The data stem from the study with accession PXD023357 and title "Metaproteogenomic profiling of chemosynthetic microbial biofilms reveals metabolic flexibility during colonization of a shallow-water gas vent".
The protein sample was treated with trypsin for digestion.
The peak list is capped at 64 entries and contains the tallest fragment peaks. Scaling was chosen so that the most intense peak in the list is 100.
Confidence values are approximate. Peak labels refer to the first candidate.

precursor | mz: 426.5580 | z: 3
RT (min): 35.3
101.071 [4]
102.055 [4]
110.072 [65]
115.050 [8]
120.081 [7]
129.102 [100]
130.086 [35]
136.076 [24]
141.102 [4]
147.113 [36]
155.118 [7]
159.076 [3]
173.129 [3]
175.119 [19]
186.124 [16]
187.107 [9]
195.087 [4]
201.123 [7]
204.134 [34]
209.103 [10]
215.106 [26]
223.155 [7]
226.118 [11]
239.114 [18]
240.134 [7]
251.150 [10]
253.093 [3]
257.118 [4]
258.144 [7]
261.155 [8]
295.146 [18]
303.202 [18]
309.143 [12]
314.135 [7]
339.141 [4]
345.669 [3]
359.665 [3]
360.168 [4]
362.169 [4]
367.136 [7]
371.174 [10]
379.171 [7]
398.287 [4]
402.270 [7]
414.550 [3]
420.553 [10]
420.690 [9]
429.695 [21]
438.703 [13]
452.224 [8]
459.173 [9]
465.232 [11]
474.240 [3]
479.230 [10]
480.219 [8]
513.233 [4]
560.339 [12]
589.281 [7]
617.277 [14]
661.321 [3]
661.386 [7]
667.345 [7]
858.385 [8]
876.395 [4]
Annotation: 147.11 -> y1 +K | 204.13 -> y2 +G | 303.20 -> y3 +V | 402.27 -> y4 +V | 560.34 -> y6 +GT | 661.39 -> y7 +T | 115.05 -> b2 +GG | 367.14 -> b4 +DH | 480.22 -> b5 +L | 617.28 -> b6 +H | 309.14 -> b6²⁺ | 359.67 -> b7²⁺ +T | 876.40 -> b9 +GT | 438.70 -> b9²⁺ | 129.10 -> y1-H2O | 130.09 -> y1-NH3 | 186.12 -> y2-H2O | 187.11 -> y2-NH3 | 379.17 -> b8-H2O²⁺ | 858.39 -> b9-H2O | 429.70 -> b9-H2O²⁺ | 479.23 -> b10-H2O²⁺ | 339.14 -> a4 | 452.22 -> a5 | 589.28 -> a6 | 420.55 -> precursor-H2O³⁺ | 159.08 -> internal TG | 173.13 -> internal TV-CO | 201.12 -> internal TV | 223.16 -> internal HL-CO | 239.11 -> internal HT | 240.13 -> internal GTV-H2O | 251.15 -> internal HL | 253.09 -> internal DH | 258.14 -> internal GTV | 110.07 -> imm H
Top hit: GGDHLHTGTVVGK
Estimated probability: 0.99
Alternative assignments: none in contention
Mods: none
Formula: C54H88N18O18
Mass error: -0.2 ppm
Bond coverage: 9 of 12
Observed mass: 1276.652 Da
Specificity: one end was not made by the enzyme